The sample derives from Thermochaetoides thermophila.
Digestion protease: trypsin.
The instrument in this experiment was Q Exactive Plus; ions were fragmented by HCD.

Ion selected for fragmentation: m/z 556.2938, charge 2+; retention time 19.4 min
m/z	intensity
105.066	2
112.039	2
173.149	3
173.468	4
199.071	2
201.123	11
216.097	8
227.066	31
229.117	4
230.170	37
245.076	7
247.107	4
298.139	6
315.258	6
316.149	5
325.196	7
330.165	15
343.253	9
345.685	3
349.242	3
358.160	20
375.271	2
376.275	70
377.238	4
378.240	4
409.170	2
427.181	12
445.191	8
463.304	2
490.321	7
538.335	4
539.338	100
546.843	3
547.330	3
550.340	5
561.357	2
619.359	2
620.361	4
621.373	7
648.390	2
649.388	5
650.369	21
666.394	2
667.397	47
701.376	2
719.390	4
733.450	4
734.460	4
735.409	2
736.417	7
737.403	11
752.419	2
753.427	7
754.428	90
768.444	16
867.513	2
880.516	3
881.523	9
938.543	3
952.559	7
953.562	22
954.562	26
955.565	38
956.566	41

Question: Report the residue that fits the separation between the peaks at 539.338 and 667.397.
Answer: The step is 128.059; glutamine (Q) has residue mass 128.059 and matches it.

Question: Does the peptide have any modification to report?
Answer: Yes. Mods: acetylation on the N-terminus and a TMT 6/10/11-plex tag on K7.

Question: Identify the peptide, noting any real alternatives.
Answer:
1) [+42.0106]-SDLSQYK[+229.1629]: very strong

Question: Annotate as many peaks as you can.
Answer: y2 539.34, y4 754.43, y1 376.28, y3 667.40, cleaved tag 230.17, b2-H2O 227.07, y3-NH3 650.37, b3 358.16, a3 330.17, b4-H2O 427.18, int. LS 201.12, y4-NH3 737.40, b4 445.19, int. SQ 216.10, b2 245.08, y4-H2O 736.42, int. DLS-H2O 298.14, y3-H2O 649.39, int. DLS 316.15, int. DL 229.12, y5 867.51

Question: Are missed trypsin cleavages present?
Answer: No missed sites.

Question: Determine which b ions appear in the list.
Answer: b2, b3 and b4.